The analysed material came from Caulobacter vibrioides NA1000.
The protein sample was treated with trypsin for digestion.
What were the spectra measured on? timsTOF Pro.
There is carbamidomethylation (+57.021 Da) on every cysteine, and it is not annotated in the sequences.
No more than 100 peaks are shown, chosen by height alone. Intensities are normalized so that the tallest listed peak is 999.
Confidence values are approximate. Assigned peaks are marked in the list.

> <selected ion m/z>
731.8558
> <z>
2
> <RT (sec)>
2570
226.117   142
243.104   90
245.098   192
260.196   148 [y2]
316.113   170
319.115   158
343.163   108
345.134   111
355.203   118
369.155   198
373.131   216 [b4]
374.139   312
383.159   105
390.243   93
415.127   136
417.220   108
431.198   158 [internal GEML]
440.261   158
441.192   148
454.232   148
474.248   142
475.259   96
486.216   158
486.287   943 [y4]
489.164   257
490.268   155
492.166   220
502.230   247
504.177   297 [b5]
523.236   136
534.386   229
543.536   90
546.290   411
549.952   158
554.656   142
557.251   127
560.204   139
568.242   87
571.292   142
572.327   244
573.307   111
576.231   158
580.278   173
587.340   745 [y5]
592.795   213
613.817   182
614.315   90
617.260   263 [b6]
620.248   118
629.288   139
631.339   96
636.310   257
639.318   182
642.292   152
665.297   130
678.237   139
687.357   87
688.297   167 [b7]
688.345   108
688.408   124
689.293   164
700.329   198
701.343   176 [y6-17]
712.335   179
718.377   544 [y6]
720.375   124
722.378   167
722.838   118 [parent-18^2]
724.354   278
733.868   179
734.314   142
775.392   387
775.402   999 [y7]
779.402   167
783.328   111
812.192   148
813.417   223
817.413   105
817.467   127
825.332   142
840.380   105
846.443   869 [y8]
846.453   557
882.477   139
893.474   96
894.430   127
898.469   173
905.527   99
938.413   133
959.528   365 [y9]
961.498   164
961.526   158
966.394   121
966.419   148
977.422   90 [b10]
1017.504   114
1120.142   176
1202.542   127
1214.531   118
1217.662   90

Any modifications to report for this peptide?
Modifications to report: none.

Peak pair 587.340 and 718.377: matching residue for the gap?
Spacing 131.037 -> methionine (M), residue mass 131.040.

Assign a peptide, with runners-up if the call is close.
DAGEMLAGMTPELK, 0.90

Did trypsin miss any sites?
It has none.

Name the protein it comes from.
Conserved ACT domain protein (CCNA_01928, A0A0H3C8J6), residues 7 to 20.

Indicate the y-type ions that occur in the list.
y2, y4, y5, y6, y7, y8 and y9.

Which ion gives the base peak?
m/z 775.402 is labelled y7, which refers to the last 7 residues (GMTPELK), charge 1+.